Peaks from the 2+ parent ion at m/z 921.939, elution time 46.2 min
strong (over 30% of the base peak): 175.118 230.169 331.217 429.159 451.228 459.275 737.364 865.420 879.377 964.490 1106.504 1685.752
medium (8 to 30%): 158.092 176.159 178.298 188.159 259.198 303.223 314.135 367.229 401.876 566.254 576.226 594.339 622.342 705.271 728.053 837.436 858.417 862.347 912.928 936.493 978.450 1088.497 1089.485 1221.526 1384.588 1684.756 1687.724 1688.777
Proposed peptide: [TMT6plex]-TQYN[Deamidated]QVPSEDFER [0.99]
PTMs: a TMT 6/10/11-plex tag on the N-terminus and deamidation on N4
Molecular formula: C77[13C]4H120N19[15N]O29
Backbone bonds with an ion: 9 of 12
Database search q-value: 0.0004
Assignments:
- y1, 175.118
- y3, 451.228
- y4, 566.254
- y7, 879.377
- y8, 978.450
- y9, 1106.504
- y10, 1221.526
- y11, 1384.588
- b1, 331.217
- b2, 459.275
- b3, 622.342
- b4, 737.364
- b5, 865.420
- b6, 964.490
- y1-NH3, 158.092
- y7-NH3, 862.347
- y9-H2O, 1088.497
- y9-NH3, 1089.485
- a1, 303.223
- a3, 594.339
- a6, 936.493
- precursor-H2O(2+), 912.928
- PSE internal, 314.135
- PSED internal, 429.159
- PSEDF internal, 576.226
- PSEDFE internal, 705.271
- tag ion, 230.169

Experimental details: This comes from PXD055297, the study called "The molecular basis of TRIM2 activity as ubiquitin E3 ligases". The study covers Homo sapiens and Mus musculus. Recorded for this sample: method: TMT isobaric labelling, high pH reversed-phase fractionation, nanoLC-MS/MS DDA; fraction: fraction 3. Digestion: trypsin. Tandem mass spectra were obtained by HCD.